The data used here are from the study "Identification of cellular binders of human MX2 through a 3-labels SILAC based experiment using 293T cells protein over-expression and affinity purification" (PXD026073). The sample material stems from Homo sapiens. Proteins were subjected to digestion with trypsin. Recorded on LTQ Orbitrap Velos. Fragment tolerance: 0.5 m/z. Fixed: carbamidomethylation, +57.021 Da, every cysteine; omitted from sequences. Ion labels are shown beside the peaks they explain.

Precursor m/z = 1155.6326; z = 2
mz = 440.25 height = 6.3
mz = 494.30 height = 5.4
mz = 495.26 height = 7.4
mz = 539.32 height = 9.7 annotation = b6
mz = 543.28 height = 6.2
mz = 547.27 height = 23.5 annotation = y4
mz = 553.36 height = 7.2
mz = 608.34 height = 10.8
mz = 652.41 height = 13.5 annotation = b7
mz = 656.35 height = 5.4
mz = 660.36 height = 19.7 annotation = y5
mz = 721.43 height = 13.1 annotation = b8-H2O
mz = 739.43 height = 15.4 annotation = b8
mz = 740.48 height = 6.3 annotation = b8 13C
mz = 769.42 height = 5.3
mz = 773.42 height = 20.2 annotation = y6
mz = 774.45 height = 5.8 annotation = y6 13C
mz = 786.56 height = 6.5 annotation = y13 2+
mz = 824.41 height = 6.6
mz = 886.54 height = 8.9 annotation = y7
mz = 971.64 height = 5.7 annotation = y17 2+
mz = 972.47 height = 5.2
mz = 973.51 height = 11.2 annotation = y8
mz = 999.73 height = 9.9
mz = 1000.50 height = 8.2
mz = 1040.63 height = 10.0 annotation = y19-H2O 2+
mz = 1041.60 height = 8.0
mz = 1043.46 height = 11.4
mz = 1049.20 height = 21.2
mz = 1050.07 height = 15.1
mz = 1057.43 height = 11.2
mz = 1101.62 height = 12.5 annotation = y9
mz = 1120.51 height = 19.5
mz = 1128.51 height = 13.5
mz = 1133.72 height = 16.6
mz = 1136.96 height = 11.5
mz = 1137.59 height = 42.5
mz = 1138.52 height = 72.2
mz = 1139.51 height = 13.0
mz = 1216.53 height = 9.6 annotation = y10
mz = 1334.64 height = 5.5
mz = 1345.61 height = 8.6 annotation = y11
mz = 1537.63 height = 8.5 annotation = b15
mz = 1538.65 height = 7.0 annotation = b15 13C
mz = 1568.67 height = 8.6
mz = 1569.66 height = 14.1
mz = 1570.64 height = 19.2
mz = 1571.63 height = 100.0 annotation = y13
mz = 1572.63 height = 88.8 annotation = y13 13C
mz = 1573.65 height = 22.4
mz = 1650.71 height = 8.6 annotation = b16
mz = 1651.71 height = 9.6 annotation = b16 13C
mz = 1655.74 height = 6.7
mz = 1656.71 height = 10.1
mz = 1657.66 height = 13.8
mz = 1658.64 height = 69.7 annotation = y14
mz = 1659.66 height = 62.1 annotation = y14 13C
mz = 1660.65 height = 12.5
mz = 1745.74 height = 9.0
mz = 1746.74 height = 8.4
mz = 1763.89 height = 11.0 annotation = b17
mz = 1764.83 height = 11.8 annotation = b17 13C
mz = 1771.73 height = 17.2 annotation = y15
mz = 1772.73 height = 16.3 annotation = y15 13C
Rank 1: LVVGGLLSPEEDQSLLLSQFR[+10.0083], very high, 99%
Modified residues: a heavy SILAC label on R21 | Elemental formula: C97[13C]6H170N22[15N]4O33 | Intensity explained: 57% | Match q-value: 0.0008 | From protein: Nucleolar complex protein 4 homolog (NOC4L, Q9BVI4) | Location: 152-172 | Neutral mass: 2309.251 Da